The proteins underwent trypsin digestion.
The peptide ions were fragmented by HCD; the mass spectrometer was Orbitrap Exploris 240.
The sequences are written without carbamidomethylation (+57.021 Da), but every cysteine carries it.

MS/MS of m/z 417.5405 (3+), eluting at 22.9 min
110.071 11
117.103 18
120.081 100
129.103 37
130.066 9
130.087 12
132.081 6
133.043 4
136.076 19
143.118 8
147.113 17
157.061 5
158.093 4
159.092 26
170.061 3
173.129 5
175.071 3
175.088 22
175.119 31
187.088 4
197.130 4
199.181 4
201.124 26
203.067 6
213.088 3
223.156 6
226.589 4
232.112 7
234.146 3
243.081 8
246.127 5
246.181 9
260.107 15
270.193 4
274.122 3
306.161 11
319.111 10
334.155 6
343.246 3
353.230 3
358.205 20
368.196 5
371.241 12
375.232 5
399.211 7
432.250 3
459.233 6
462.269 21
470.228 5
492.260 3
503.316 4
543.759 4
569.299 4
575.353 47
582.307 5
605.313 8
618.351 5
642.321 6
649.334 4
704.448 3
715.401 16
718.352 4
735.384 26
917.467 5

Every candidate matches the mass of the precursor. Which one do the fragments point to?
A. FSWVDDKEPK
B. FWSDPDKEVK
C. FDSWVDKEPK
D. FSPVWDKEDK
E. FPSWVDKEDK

FWSDPDKEVK, listed as B. Matched b and y ions per candidate: 1 for A, 9 for B, 3 for C, 1 for D and 1 for E.

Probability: 0.99
What each peak is: 147.113 = y1 | 246.181 = y2 | 503.316 = y4 | 618.351 = y5 | 715.401 = y6 | 358.205 = y6 2+ | 917.467 = y8 | 459.233 = y8 2+ | 334.155 = b2 | 129.103 = y1-H2O | 130.087 = y1-NH3 | 543.759 = b9-H2O 2+ | 306.161 = a2 | 470.228 = internal-PDKE | 569.299 = internal-PDKEV | 120.081 = imm. F | 159.092 = imm. W